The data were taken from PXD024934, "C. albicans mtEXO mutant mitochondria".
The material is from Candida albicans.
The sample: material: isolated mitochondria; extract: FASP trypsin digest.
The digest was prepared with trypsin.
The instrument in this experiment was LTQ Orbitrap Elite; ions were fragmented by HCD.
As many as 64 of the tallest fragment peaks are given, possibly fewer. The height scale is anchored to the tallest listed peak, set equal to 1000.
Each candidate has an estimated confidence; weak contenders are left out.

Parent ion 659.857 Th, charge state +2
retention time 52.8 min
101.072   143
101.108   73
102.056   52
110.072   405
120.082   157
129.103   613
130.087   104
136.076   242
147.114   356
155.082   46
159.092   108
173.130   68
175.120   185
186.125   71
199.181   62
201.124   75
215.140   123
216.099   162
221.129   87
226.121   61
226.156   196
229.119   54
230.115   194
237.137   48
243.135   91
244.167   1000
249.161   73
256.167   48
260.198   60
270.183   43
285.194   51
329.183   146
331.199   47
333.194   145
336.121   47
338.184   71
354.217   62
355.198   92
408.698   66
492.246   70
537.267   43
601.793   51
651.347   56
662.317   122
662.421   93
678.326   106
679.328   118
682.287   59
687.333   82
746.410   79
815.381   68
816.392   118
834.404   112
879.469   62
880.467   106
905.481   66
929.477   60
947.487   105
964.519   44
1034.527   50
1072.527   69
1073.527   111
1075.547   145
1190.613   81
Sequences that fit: {"KGVETGDFLQPK": 0.99}
Mods: none
Chemical formula: C59H95N15O19
Share of listed intensity explained: 50%
Neutral mass: 1317.699 Da
Order not shown by the fragments: T5-D7
Peak assignments: Q immonium = 101.072, a1 = 101.108, E immonium = 102.056, F immonium = 120.082, y1-H2O = 129.103, y1-NH3 = 130.087, y1 = 147.114, b2 = 186.125, y2-H2O = 226.156, y2 = 244.167, b3 = 285.194, y3-H2O = 354.217, y3-NH3 = 355.198, b8-H2O²⁺ = 408.698, parent-NH3²⁺ = 651.347, b7 = 687.333, b8-H2O = 816.392, b8 = 834.404, y8 = 905.481, b9-H2O = 929.477, b9 = 947.487, y9 = 1034.527, b10 = 1075.547, y11 = 1190.613